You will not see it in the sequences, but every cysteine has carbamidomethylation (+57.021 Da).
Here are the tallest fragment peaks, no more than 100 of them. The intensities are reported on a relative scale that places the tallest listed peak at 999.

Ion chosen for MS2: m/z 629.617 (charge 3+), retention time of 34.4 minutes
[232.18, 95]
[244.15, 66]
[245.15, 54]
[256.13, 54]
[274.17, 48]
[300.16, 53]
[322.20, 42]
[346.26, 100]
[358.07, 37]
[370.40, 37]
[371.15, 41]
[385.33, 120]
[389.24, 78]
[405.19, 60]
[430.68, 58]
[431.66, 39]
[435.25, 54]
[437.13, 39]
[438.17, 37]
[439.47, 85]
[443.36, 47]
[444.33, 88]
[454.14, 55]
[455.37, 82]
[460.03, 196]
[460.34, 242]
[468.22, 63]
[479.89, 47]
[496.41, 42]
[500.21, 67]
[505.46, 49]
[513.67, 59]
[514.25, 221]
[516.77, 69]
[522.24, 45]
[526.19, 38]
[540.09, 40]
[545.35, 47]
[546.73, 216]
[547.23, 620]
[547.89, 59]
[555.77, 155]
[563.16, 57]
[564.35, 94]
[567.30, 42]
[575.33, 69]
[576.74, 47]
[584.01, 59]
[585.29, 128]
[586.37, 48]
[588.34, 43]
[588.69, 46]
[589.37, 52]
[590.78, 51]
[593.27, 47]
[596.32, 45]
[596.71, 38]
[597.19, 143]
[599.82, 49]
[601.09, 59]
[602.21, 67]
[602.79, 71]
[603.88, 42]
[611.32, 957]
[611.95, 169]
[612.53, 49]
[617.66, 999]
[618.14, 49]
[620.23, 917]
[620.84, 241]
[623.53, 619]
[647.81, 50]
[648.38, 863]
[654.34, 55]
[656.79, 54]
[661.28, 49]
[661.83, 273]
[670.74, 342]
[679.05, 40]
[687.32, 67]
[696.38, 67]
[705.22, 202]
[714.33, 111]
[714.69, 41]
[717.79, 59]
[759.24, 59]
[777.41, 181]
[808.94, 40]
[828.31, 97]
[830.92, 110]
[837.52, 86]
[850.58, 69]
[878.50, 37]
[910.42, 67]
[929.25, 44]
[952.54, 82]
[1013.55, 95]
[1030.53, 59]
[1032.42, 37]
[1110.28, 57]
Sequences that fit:
  AHLLEDGTDGTETSNNGR [99%]
Modified residues: none; Molecular formula: C74H119N25O33; Monoisotopic mass: 1885.8402 Da; Backbone bonds with an ion: 12 of 17; Source protein: UDP-galactose transporter (AB1Y20_014910, A0AB34JZ10); Position in protein: 324-341; Taxon: Prymnesium parvum; Order not shown by the fragments: A1-L3, D6-T8, G17-R18
Interpreted peaks: 232.18 y2; 322.20 b3; 346.26 y3; 435.25 b4; 460.34 y4; 546.73 b11-H2O²⁺; 547.23 y5; 555.77 b11²⁺; 564.35 b5; 611.32 b12-H2O²⁺; 620.23 b12²⁺; 623.53 parent-H2O³⁺; 648.38 y6; 661.83 b13-H2O²⁺; 670.74 b13²⁺; 714.33 b14²⁺; 777.41 y7; 828.31 b16²⁺; 830.92 y16-H2O²⁺; 837.52 b8; 878.50 y8; 952.54 b9

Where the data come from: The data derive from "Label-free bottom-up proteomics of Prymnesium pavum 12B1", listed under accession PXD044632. The sample analysed here came from Prymnesium parvum. Conditions of this sample: strain: 12B1; material: lyophilized cell pellet; extract: tryptic peptides (urea/SDS lysate). For digestion, trypsin was used. Instrument and fragmentation method: Orbitrap Fusion, CID. Fragments were measured at unit resolution, so match them within 0.5 m/z.